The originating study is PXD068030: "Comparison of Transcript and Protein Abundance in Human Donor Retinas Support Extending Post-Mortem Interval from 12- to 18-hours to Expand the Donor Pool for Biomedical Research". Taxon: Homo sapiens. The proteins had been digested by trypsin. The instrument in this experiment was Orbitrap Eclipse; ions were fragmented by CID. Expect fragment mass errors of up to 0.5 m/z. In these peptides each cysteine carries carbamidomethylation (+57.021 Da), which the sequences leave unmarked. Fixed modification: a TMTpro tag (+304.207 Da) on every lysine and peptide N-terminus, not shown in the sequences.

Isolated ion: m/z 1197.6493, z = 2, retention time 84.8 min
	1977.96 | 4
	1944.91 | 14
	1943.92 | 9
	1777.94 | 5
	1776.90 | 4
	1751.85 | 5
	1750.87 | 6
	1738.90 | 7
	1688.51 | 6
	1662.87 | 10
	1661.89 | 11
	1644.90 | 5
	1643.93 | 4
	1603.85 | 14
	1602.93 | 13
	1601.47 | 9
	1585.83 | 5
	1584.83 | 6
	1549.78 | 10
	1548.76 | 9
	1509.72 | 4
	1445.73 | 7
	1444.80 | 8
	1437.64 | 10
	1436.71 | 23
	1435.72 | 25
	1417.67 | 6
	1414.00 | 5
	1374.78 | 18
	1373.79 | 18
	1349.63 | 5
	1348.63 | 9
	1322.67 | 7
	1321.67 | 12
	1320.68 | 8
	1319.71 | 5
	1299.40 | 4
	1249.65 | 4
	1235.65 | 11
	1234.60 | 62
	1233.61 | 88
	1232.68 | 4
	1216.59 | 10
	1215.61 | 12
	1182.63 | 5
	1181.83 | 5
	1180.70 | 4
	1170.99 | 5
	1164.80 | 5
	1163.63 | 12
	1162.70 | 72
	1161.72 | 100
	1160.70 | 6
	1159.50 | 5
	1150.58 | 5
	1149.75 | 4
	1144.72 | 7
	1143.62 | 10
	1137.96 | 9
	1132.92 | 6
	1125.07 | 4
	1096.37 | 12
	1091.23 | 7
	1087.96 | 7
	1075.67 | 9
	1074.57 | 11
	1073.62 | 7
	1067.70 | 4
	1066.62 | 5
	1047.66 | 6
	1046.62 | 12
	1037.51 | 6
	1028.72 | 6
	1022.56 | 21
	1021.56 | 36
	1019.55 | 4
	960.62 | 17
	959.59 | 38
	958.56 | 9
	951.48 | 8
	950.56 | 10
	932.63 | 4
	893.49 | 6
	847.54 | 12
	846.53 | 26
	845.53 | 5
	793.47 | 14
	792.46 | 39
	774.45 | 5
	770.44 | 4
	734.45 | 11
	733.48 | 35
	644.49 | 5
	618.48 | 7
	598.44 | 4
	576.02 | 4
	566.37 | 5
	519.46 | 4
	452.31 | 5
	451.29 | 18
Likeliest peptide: SLLDIISDPDAGTPEDK [secure, 99%]
Modified residues: only the fixed ones | Elemental formula: C92[13C]14H174N20[15N]4O37 | Calculated mass: 2393.2823 Da | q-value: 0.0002 | Measured neutral mass: 2393.284 Da | Order not fixed by the main ion series: S1-L3, P9-D10, P14-E15
Ion assignments: 451.29 y1 | 452.31 y1 M+1 | 566.37 y2 | 618.48 b3 | 733.48 b4 | 734.45 b4 M+1 | 774.45 y4-H2O | 792.46 y4 | 793.47 y4 M+1 | 846.53 b5 | 847.54 b5 M+1 | 893.49 y5 | 950.56 y6 | 951.48 y6 M+1 | 959.59 b6 | 960.62 b6 M+1 | 1021.56 y7 | 1022.56 y7 M+1 | 1028.72 b7-H2O | 1046.62 b7 | 1047.66 b7 M+1 | 1143.62 b8-H2O | 1144.72 b8-H2O M+1 | 1161.72 b8 | 1162.70 b8 M+1 | 1215.61 y9-H2O | 1233.61 y9 | 1234.60 y9 M+1 | 1348.63 y10 | 1349.63 y10 M+1 | 1373.79 b10 | 1374.78 b10 M+1 | 1417.67 y11-H2O | 1435.72 y11 | 1436.71 y11 M+1 | 1444.80 b11 | 1445.73 b11 M+1 | 1548.76 y12 | 1549.78 y12 M+1 | 1584.83 b13-H2O | 1585.83 b13-H2O M+1 | 1602.93 b13 | 1603.85 b13 M+1 | 1643.93 y13-H2O | 1644.90 y13-NH3 | 1661.89 y13 | 1662.87 y13 M+1 | 1776.90 y14 | 1777.94 y14 M+1 | 1943.92 b16 | 1944.91 b16 M+1